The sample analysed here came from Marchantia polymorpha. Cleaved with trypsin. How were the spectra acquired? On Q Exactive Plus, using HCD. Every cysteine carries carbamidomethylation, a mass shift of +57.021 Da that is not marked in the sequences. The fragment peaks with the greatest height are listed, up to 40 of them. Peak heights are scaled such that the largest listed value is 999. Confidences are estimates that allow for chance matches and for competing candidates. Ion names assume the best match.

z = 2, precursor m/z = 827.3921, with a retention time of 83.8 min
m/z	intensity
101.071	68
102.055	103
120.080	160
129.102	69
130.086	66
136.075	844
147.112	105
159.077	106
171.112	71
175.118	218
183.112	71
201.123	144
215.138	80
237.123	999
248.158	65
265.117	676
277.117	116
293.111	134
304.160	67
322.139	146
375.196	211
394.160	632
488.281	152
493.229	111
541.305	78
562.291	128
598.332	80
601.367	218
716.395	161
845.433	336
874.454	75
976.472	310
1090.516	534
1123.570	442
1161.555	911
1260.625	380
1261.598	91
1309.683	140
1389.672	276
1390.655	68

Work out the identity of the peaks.
102.055 = immonium E, 136.075 = immonium Y, 171.112 = int(VA), 175.118 = y(1), 237.123 = a(2), 265.117 = b(2), 293.111 = int(YE), 304.160 = y(2), 375.196 = y(3), 394.160 = b(3), 488.281 = y(4), 493.229 = b(4), 601.367 = y(5), 716.395 = y(6), 845.433 = y(7), 976.472 = y(8), 1090.516 = y(9), 1161.555 = y(10), 1260.625 = y(11), 1389.672 = y(12)

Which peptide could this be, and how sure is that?
1. TYEVANMEDILAER: very strong, 99%

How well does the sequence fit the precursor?
Theoretical m/z 827.3931; mass error -1.2 ppm.

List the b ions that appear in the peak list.
b2, b3 and b4.